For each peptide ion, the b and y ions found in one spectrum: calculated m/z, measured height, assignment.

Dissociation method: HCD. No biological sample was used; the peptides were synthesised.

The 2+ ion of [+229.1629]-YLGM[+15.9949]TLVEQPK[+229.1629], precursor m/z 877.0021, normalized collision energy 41
376.28;22 (y1) | 393.23;59 (b1) | 473.33;100 (y2)
506.32;23 (b2) | 563.34;26 (b3) | 601.39;7 (y3)
710.37;4 (b4) | 730.43;11 (y4) | 811.42;4 (b5)
829.50;5 (y5) | 924.51;3 (b6) | 942.58;12 (y6)
1023.57;1 (b7) | 1043.63;2 (y7)

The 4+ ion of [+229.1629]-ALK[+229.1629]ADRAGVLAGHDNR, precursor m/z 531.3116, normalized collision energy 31
175.12;4 (y1) | 289.16;53 (y2) | 371.91;2 (b6 3+)
447.62;1 (b9 3+) | 479.31;5 (b5 2+) | 485.31;2 (b10 3+)
508.99;2 (b11 3+) | 573.69;3 (b13 3+) | 583.31;3 (y11 2+)
598.27;2 (y5) | 612.03;100 (b14 3+) | 650.04;5 (b15 3+)
669.31;2 (y6) | 762.98;1 (b11 2+) | 791.50;3 (b12 2+)

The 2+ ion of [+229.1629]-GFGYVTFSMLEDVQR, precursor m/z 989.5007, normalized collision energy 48
175.12;100 (y1) | 287.19;71 (b1) | 303.18;16 (y2)
402.25;69 (y3) | 434.26;39 (b2) | 491.28;73 (b3)
517.27;15 (y4) | 646.32;3 (y5) | 654.34;83 (b4)
753.41;36 (b5) | 759.40;3 (y6) | 854.46;19 (b6)
977.47;3 (y8) | 1001.53;5 (b7) | 1088.56;6 (b8)

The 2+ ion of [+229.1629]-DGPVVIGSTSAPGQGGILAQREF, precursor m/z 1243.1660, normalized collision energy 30
345.20;100 (b1) | 402.22;19 (b2) | 451.23;7 (y3)
499.27;4 (b3) | 579.29;9 (y4) | 598.34;48 (b4)
650.33;13 (y5) | 697.41;78 (b5) | 763.41;9 (y6)
810.49;57 (b6) | 867.51;11 (b7) | 876.49;2 (y7)
933.52;3 (y8) | 954.55;7 (b8) | 990.54;8 (y9)
1055.59;7 (b9) | 1071.07;3 (y22 2+) | 1096.11;8 (b21 2+)
1118.60;1 (y10) | 1142.63;11 (b10) | 1160.63;16 (b22 2+)
1175.62;3 (y11) | 1213.66;36 (b11) | 1272.67;43 (y12)
1343.71;8 (y13) | 1367.74;2 (b13) | 1430.74;7 (y14)
1495.80;3 (b14) | 1531.79;4 (y15) | 1552.82;1 (b15)
1618.82;4 (y16) | 1675.84;20 (y17) | 1788.92;10 (y18)
1887.99;3 (y19)

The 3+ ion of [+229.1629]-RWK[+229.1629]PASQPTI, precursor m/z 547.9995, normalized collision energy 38
132.10;13 (y1) | 193.64;3 (b1 2+) | 233.15;21 (y2)
330.20;34 (y3) | 465.31;13 (b3 2+) | 513.83;2 (b4 2+)
549.35;9 (b5 2+) | 572.35;2 (b2) | 592.87;31 (b6 2+)
656.90;100 (b7 2+) | 705.42;2 (b8 2+) | 755.95;6 (b9 2+)
1184.73;1 (b6)

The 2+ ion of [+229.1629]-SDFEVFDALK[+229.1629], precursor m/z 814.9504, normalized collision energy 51
317.20;19 (b1) | 376.28;20 (y1) | 432.23;100 (b2)
489.36;5 (y2) | 560.40;5 (y3) | 579.30;21 (b3)
675.42;1 (y4) | 708.34;33 (b4) | 807.41;4 (b5)
1069.50;3 (b7)

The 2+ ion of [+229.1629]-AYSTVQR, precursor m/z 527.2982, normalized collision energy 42
175.12;100 (y1) | 301.21;27 (b1) | 303.18;8 (y2)
402.25;5 (y3) | 464.27;19 (b2) | 503.29;6 (y4)
551.30;27 (b3) | 590.33;13 (y5) | 652.35;63 (b4)
751.42;21 (b5) | 753.39;17 (y6) | 879.48;8 (b6)

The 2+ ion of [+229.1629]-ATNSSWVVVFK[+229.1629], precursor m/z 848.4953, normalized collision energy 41
301.21;63 (b1) | 376.28;73 (y1) | 402.26;32 (b2)
516.30;38 (b3) | 523.34;81 (y2) | 603.33;45 (b4)
622.41;53 (y3) | 690.36;100 (b5) | 721.48;36 (y4)
820.55;17 (y5) | 876.44;87 (b6) | 975.51;73 (b7)
1006.63;7 (y6) | 1074.58;36 (b8) | 1093.66;4 (y7)
1173.65;11 (b9) | 1180.69;2 (y8) | 1294.74;1 (y9)
1320.71;1 (b10) | 1395.78;2 (y10)

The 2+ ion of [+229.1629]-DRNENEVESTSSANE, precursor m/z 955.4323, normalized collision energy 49
148.06;30 (y1) | 262.10;32 (y2) | 345.20;100 (b1)
501.30;38 (b2) | 543.77;65 (b7 2+) | 608.29;73 (b8 2+)
615.34;8 (b3) | 651.81;22 (b9 2+) | 702.33;8 (b10 2+)
744.38;24 (b4) | 858.43;32 (b5) | 987.47;57 (b6)
1086.54;11 (b7) | 1215.58;8 (b8)

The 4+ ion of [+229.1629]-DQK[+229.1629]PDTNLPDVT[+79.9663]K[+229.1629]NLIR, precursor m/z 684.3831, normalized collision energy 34
175.12;32 (y1) | 288.20;6 (y2) | 345.20;22 (b1)
401.29;6 (y3) | 415.76;24 (b3 2+) | 436.80;29 (y5 2+)
464.29;3 (b4 2+) | 473.26;3 (b2) | 515.33;4 (y4)
521.80;100 (b5 2+) | 572.32;4 (b6 2+) | 576.84;11 (y7 2+)
629.35;37 (b7 2+) | 685.89;40 (b8 2+) | 778.75;4 (b14 3+)
791.93;60 (b10 2+) | 797.45;4 (y16 3+) | 816.44;4 (b15 3+)
841.46;4 (b11 2+) | 846.97;7 (y12 2+)

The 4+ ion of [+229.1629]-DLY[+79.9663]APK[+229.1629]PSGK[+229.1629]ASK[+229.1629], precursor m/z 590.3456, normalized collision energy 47
345.20;100 (b1) | 376.28;22 (y1) | 446.31;3 (y4 2+)
458.28;53 (b2) | 463.31;26 (y2) | 474.82;11 (y5 2+)
497.33;2 (y8 3+) | 518.33;12 (y6 2+) | 529.68;14 (y9 3+)
534.34;28 (y3) | 553.36;6 (y10 3+) | 566.86;74 (y7 2+)
613.83;11 (b6 2+) | 634.37;2 (y11 3+) | 701.31;38 (b3)
772.35;25 (b4) | 794.01;7 (y9 2+) | 869.40;2 (b5)
948.62;4 (y5) | 1035.66;3 (y6) | 1132.71;15 (y7)

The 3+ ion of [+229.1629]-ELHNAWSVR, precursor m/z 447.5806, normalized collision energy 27
175.12;19 (y1) | 305.18;62 (b3 2+) | 359.21;16 (b1)
361.22;32 (y3) | 362.20;100 (b4 2+) | 397.72;45 (b5 2+)
435.22;9 (y7 2+) | 472.30;47 (b2) | 490.76;3 (b6 2+)
491.76;6 (y8 2+) | 534.28;3 (b7 2+) | 547.30;60 (y4)
583.81;2 (b8 2+) | 609.36;21 (b3) | 618.34;46 (y5)
732.38;45 (y6)

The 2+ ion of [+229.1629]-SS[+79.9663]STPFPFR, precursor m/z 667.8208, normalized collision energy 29
175.12;89 (y1) | 317.20;32 (b1) | 322.19;3 (y2)
419.24;41 (y3) | 484.20;29 (b2) | 566.31;6 (y4)
571.23;6 (b3) | 663.36;100 (y5) | 672.28;23 (b4)
764.41;11 (y6) | 851.44;46 (y7) | 916.40;28 (b6)
1160.52;8 (b8)